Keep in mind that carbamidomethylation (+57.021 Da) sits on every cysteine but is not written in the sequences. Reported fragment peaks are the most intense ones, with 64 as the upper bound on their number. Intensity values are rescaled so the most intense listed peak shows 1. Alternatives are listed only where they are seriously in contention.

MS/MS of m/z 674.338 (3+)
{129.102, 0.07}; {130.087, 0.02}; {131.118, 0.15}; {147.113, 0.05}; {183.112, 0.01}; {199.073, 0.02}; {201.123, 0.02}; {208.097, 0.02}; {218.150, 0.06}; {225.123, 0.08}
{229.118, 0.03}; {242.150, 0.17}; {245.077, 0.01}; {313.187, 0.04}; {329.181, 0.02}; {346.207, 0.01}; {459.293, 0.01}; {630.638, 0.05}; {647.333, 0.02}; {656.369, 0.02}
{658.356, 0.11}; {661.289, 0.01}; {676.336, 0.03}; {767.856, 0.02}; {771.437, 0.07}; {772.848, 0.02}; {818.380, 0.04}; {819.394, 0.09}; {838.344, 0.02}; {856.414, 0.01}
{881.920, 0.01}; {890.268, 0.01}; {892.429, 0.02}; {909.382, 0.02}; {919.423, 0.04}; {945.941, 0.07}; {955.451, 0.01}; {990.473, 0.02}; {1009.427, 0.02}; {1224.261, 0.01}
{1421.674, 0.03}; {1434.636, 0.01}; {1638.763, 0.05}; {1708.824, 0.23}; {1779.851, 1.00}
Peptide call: LQAASEESYRDPTNLQAK
Conf.: 99%
Theoretical neutral mass: 2019.9861 Da; Matched intensity: 72%; Bonds covered: 8 of 17; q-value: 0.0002; Source protein: Spectrin alpha chain (alpha-Spec, P13395); Position in protein: 67-84; Organism: Drosophila melanogaster; Observed mass: 2019.992 Da; Order not shown by the fragments: L1-Q2, S5-D11, P12-N14
Peak labels:
{129.102, 0.07} = y1-H2O; {130.087, 0.02} = y1-NH3; {131.118, 0.15} = unknown; {147.113, 0.05} = y1; {183.112, 0.01} = unknown; {199.073, 0.02} = unknown; {201.123, 0.02} = y2-NH3; {208.097, 0.02} = unknown; {218.150, 0.06} = y2; {225.123, 0.08} = b2-NH3
{229.118, 0.03} = unknown; {242.150, 0.17} = b2; {245.077, 0.01} = unknown; {313.187, 0.04} = b3; {329.181, 0.02} = y3-NH3; {346.207, 0.01} = y3; {459.293, 0.01} = y4; {630.638, 0.05} = unknown; {647.333, 0.02} = unknown; {656.369, 0.02} = y6-H2O
{658.356, 0.11} = unknown; {661.289, 0.01} = unknown; {676.336, 0.03} = unknown; {767.856, 0.02} = unknown; {771.437, 0.07} = y7; {772.848, 0.02} = b14-H2O^2+; {818.380, 0.04} = unknown; {819.394, 0.09} = y14^2+; {838.344, 0.02} = unknown; {856.414, 0.01} = unknown
{881.920, 0.01} = y16-NH3^2+; {890.268, 0.01} = unknown; {892.429, 0.02} = unknown; {909.382, 0.02} = unknown; {919.423, 0.04} = unknown; {945.941, 0.07} = y17-NH3^2+; {955.451, 0.01} = unknown; {990.473, 0.02} = unknown; {1009.427, 0.02} = unknown; {1224.261, 0.01} = unknown
{1421.674, 0.03} = unknown; {1434.636, 0.01} = unknown; {1638.763, 0.05} = unknown; {1708.824, 0.23} = y15; {1779.851, 1.00} = y16

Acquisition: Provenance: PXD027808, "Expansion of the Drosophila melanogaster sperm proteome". Organism: Drosophila melanogaster. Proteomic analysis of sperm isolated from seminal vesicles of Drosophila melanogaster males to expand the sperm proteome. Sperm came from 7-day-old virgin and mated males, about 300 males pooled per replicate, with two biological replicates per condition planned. Recorded for this sample: strain: w1118; material: sperm from seminal vesicles; time: 7 days old; medium: cornmeal medium. Digestion was done with trypsin. The spectra were recorded on Q Exactive.